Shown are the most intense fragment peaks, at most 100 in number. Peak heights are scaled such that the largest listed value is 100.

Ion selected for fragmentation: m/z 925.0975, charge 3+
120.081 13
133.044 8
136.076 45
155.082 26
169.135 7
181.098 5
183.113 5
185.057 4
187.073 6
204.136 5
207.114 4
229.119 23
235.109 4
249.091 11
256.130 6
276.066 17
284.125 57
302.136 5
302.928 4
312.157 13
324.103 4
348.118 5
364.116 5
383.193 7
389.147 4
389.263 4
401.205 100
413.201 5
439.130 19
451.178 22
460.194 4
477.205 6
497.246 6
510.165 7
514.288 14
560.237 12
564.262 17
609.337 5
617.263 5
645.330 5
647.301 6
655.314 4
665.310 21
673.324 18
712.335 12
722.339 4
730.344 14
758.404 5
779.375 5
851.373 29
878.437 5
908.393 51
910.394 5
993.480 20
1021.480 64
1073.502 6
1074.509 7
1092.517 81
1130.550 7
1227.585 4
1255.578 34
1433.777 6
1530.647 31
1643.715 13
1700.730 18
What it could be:
#1 C[Pyro-carbamidomethyl]VAHLTGEGIAYC[Carbamidomethyl]DLGPVDTM[Oxidation]LPGEV | weak
#2 C[Pyro-carbamidomethyl]VAHLTGEGIAYC[Carbamidomethyl]DLGP[Oxidation]VDTMLPGEV | very weak
Too few site-determining ions to place the modification firmly.
What each peak is (best match): 401.205 -> y4, 514.288 -> y5, 1130.550 -> y11, 451.178 -> b4, 564.262 -> b5, 665.310 -> b6, 722.339 -> b7, 851.373 -> b8, 908.393 -> b9, 1021.480 -> b10, 1092.517 -> b11, 1255.578 -> b12, 1530.647 -> b14, 1643.715 -> b15, 1700.730 -> b16, 229.119 -> y2-H2O, 383.193 -> y4-H2O, 647.301 -> b6-H2O, 1074.509 -> b11-H2O, 993.480 -> a10, 1227.585 -> a12, 155.082 -> internal-GP, 187.073 -> internal-GE, 207.114 -> internal-AY-CO, 235.109 -> internal-AY, 249.091 -> internal-TM[Oxidation], 276.066 -> internal-C[Carbamidomethyl]D, 284.125 -> internal-PGE, 312.157 -> internal-PVD, 324.103 -> internal-YC[Carbamidomethyl], 364.116 -> internal-DTM[Oxidation], 389.147 -> internal-C[Carbamidomethyl]DL, 413.201 -> internal-PVDT, 439.130 -> internal-YC[Carbamidomethyl]D, 477.205 -> internal-DTM[Oxidation]L, 510.165 -> internal-AYC[Carbamidomethyl]D, 560.237 -> internal-PVDTM[Oxidation], 673.324 -> internal-PVDTM[Oxidation]L, 133.044 -> imm C(cam), 136.076 -> imm Y

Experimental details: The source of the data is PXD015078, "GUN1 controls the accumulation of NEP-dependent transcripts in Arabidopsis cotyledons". Sample from Arabidopsis thaliana. Experimental condition: strain: Col-0; genotype: wild type; material: seedlings (cotyledons); treatment: none (no lincomycin); time: 6 days after sowing; extract: soluble protein fraction. Digested with trypsin. Instrument for these spectra: Q Exactive.